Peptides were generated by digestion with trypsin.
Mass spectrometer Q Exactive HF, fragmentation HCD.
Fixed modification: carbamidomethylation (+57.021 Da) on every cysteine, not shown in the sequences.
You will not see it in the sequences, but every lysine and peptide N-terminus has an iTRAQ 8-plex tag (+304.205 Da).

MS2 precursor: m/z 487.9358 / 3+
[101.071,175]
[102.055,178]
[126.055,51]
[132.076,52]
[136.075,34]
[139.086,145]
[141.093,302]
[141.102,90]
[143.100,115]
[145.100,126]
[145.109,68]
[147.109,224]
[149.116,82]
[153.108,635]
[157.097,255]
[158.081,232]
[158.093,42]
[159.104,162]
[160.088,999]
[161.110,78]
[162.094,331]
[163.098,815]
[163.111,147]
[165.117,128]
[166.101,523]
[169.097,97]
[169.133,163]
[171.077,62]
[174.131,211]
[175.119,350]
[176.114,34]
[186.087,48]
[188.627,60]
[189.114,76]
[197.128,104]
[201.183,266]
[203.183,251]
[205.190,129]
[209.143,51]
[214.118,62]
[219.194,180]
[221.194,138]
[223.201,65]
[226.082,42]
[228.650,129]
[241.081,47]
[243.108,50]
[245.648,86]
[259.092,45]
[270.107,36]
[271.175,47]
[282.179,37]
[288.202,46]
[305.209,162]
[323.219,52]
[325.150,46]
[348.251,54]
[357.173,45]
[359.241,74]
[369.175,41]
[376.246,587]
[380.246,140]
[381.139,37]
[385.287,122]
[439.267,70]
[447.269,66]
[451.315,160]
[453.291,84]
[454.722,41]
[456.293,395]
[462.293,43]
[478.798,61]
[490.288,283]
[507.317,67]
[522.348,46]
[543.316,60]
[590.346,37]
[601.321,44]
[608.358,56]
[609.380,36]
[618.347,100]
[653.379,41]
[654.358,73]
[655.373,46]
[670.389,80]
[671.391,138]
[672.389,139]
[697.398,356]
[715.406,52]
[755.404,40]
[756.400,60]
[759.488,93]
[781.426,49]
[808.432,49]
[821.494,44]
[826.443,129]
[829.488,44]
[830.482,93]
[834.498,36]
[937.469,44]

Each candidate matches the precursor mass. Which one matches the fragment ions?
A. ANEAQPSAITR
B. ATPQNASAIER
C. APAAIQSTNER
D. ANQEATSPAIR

Select D (ANQEATSPAIR). A count of matched b and y ions gives 3 for A, 2 for B, 2 for C and 10 for D.

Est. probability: 99%
Ion assignments: 376.246 = b1+, 456.293 = y4+, 697.398 = y7-H2O+, 175.119 = y1+, 490.288 = b2+, 102.055 = imm. E, 101.071 = imm. Q, 305.209 = intact tag, 228.650 = y4++, 826.443 = y8-H2O+, 618.347 = b3+, 359.241 = y3+, 439.267 = y4-NH3+, 543.316 = y5+, 348.251 = a1+, 715.406 = y7+, 271.175 = y2-NH3+, 288.202 = y2+, 357.173 = internal ATSP, 601.321 = b3-NH3+, 462.293 = a2+, 158.093 = y1-NH3+, 590.346 = a3+, 282.179 = internal PAI